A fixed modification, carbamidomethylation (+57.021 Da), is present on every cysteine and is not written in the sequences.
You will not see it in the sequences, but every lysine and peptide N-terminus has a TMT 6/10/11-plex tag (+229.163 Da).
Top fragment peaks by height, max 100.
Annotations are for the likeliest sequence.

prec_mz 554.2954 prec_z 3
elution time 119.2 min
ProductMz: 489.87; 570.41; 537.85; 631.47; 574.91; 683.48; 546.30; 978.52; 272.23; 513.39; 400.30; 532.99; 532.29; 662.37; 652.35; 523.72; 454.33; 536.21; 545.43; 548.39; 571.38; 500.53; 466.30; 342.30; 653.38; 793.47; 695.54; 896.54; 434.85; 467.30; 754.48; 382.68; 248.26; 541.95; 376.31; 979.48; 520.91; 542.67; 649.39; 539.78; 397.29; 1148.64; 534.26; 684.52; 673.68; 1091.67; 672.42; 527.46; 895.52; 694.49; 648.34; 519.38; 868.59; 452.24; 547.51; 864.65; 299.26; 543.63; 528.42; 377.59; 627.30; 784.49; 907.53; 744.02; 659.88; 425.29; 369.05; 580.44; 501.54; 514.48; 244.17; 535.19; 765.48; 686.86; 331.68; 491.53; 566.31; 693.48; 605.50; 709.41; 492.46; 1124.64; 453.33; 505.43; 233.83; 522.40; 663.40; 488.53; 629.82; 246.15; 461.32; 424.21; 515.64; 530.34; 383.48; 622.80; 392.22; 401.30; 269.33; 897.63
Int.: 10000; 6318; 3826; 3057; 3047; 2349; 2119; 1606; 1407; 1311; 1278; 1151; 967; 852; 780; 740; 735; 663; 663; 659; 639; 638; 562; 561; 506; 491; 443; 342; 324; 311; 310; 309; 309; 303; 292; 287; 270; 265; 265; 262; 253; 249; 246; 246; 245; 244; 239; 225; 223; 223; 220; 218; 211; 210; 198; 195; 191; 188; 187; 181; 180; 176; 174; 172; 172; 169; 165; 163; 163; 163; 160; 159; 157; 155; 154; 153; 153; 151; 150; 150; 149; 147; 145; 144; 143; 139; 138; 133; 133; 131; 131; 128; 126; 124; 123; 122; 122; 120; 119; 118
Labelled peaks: 272.23 y2 | 400.30 y3 | 513.39 y4 | 570.41 y5 | 683.48 y6 | 342.30 y6^2 | 754.48 y7 | 868.59 y8 | 434.85 y8^2 | 500.53 y9^2 | 662.37 b4 | 793.47 b5 | 454.33 b6^2 | 978.52 b7 | 489.87 b7^2 | 1091.67 b8 | 546.30 b8^2 | 1148.64 b9 | 574.91 b9^2 | 631.47 b10^2 | 695.54 b11^2 | 532.29 b3-17 | 401.30 y3 iso1 | 514.48 y4 iso1 | 571.38 y5 iso1 | 663.40 b4 iso1 | 684.52 y6 iso1 | 979.48 b7 iso1
Potential peptides:
  DM[Oxidation]GLMNAIGLQPR (0.98)
Modified residues: oxidation on M2 | Theoretical neutral mass: 1659.8639 Da | Mass error: +0.3 ppm | Cleavages seen: 8 of 12 | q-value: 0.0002 | Protein: Activating molecule in BECN1-regulated autophagy protein 1 (AMBRA1, Q9C0C7) | Residues: 1081-1093 | Organism: Homo sapiens

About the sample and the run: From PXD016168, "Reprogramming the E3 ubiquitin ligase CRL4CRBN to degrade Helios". Biological source: Homo sapiens. The sample: run type: fraction series; strain: Jurkat; material: cells; health: T-cell acute lymphoblastic leukemia cell line; time: 4 hours; tmt channels: vehicle (DMSO) x3, ALV1 1 µM, ALV2 1 µM; fraction: 22. The enzyme used for digestion was trypsin. MS2 spectra: CID, acquired on Orbitrap Fusion Lumos. MS2 resolution: low (0.5 m/z tolerance).